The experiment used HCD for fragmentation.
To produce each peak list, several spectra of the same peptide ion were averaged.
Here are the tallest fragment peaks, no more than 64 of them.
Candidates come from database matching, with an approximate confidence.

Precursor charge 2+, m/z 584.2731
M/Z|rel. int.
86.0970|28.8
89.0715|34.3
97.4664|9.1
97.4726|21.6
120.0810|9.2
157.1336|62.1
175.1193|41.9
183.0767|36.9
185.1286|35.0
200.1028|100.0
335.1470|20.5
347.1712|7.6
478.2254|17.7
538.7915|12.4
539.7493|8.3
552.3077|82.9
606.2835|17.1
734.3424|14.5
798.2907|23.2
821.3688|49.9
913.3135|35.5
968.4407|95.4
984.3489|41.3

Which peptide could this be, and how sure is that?
AQFSQQTSDR (confident, 99%)

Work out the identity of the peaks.
| m/z | ion |
|---|---|
| 200.1028 | b2 |
| 968.4407 | y8 |
| 821.3688 | y7 |
| 175.1193 | y1 |
| 183.0767 | b2-NH3 |
| 478.2254 | y4 |
| 606.2835 | y5 |
| 734.3424 | y6 |
| 120.0810 | immonium F |
| 539.7493 | y9-H2O²⁺ |
| 347.1712 | b3 |

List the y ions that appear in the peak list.
y1, y4, y5, y6, y7 and y8.

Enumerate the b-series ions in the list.
b2 and b3.